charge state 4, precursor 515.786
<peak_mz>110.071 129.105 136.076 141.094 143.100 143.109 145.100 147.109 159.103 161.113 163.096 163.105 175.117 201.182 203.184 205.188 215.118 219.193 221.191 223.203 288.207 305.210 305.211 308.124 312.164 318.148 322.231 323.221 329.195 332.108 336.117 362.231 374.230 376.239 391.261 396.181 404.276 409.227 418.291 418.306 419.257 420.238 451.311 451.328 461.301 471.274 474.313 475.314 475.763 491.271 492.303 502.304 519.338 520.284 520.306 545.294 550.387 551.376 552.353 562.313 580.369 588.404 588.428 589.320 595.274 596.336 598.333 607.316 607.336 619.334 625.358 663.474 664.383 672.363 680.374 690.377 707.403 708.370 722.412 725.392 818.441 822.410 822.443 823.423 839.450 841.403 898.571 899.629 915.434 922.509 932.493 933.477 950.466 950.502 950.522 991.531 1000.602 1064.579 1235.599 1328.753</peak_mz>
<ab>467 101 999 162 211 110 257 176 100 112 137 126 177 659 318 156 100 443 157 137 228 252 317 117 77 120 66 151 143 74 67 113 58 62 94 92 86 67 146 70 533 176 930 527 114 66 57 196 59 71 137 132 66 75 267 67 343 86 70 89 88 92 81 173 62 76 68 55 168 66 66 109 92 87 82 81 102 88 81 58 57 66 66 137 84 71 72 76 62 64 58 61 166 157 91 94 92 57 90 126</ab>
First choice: [iTRAQ8plex]-NTSTNQINGYIVK[iTRAQ8plex], 99%
PTMs: an iTRAQ 8-plex tag on the N-terminus and an iTRAQ 8-plex tag on K13 | Calculated monoisotopic mass: 2059.1523 Da | Cleavages seen: 7 of 12 | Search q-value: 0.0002 | Neutral mass: 2059.115 Da
Peak assignments: {"y1": 451.311, "y2": 550.387, "y3": 663.474, "b1": 419.257, "b2": 520.306, "b3": 607.336, "b6": 950.502, "b3-H2O": 589.320, "b4-H2O": 690.377, "a1": 391.261, "a2": 492.303, "immonium Y": 136.076, "cleaved tag": 305.211}

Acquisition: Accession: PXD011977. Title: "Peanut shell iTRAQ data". Material from Arachis hypogaea was analysed. Sample conditions: run type: fraction series; material: shell; extract: high-pH reversed-phase peptide fraction; itraq channels: mixed treatment conditions. Digestion: trypsin. Measurements were performed with TripleTOF 5600 as the instrument.